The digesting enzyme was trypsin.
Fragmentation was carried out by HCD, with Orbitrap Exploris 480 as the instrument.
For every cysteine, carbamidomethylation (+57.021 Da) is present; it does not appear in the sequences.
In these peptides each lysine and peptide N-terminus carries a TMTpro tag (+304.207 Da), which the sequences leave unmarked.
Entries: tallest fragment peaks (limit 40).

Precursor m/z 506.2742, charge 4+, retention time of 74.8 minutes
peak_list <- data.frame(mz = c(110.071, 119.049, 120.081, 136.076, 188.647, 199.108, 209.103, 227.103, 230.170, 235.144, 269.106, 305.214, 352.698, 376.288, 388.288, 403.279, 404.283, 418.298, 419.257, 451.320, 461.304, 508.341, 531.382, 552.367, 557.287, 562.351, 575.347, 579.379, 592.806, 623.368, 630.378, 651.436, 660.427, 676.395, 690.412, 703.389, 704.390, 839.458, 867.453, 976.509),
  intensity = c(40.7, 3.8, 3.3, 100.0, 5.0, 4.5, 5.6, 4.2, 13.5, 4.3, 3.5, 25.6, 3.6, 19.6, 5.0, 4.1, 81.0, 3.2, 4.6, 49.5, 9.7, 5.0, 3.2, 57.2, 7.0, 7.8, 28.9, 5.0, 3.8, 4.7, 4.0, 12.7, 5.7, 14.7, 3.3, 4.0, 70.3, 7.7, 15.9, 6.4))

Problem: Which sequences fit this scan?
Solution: {"VPENTMHAMQQK": 0.99}

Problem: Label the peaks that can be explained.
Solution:
ion	m/z
y1	451.320
y2	579.379
b1	404.283
b3	630.378
b6	976.509
b7++	557.287
b8++	592.806
y2-NH3	562.351
y3-NH3	690.412
a1	376.288
immonium H	110.071
cleaved tag	305.214
Looks chimeric with: VGNEYVTK/3 at m/z 506.63, with b2 461.304, y2 552.367, b3 575.347, y3 651.436, b4 704.390, b5 867.453